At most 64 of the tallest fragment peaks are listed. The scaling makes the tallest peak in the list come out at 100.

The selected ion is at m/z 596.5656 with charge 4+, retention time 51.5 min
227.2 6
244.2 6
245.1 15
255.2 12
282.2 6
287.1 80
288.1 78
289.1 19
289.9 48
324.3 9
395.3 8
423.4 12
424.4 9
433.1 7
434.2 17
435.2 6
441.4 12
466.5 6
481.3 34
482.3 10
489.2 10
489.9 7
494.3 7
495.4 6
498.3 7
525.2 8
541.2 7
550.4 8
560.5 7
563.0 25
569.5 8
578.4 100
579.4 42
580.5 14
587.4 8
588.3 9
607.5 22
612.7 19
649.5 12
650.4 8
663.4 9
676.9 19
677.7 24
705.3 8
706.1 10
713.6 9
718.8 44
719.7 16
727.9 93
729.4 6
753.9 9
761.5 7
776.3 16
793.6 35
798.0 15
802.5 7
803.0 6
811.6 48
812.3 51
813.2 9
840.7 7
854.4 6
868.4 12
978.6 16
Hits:
- KLAGDQNLHFVETPALAPPEVH - high
PTMs: none | Elemental formula: C108H167N29O32 | Monoisotopic mass: 2382.2332 Da | Error: +0.0 ppm | Backbone bonds with an ion: 10 of 21 | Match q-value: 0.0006 | Observed mass: 2382.233 Da | Order not shown by the fragments: K1-H9, T13-P14, P19-E20, V21-H22
Annotated peaks: {"255.2": "y(2)", "289.9": "y(5) 2+", "481.3": "y(4)", "482.3": "y(4) 13C", "489.2": "b(9) 2+", "563.0": "b(10) 2+", "578.4": "y(5)", "579.4": "y(5) 13C", "612.7": "b(11) 2+", "649.5": "y(6)", "676.9": "b(12) 2+", "776.3": "b(14) 2+", "802.5": "b(15)-H2O 2+", "811.6": "b(15) 2+", "868.4": "b(16) 2+"}

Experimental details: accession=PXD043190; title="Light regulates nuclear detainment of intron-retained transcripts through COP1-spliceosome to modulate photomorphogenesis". organism=Arabidopsis thaliana. Sample details: genotype: DCS4 overexpression (Flag tag); treatment: immunoprecipitation bait DCS4 (Flag tag). The digestion used trypsin. For these measurements the instrument was Orbitrap Fusion and fragmentation was done by HCD. Low-resolution MS/MS; allow 0.5 m/z on fragment masses.